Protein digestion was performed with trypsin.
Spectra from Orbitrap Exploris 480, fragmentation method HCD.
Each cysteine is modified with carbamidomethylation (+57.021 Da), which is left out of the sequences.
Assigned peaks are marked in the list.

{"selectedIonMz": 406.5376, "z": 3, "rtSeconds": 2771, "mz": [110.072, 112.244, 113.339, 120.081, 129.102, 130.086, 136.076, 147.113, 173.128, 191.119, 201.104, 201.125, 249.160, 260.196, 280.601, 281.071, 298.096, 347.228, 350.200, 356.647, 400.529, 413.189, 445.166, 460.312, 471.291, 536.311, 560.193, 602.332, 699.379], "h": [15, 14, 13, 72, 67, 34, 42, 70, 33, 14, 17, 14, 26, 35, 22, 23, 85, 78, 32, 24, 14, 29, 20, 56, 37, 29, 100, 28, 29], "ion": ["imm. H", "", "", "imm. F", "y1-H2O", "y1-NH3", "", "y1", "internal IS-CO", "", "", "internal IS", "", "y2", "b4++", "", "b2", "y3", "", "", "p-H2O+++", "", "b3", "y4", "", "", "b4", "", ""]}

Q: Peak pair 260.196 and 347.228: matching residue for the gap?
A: A difference of 87.032 is observed; it matches serine (S), residue mass 87.032.

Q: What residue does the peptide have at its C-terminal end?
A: The residue is lysine (K).

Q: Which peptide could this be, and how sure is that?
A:
1. CHFDPTISLK | 0.99

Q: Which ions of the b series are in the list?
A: b2, b3 and b4.

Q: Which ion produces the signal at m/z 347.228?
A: The annotation at m/z 347.228 is y3, which stands for the last 3 residues (SLK), charge 1+.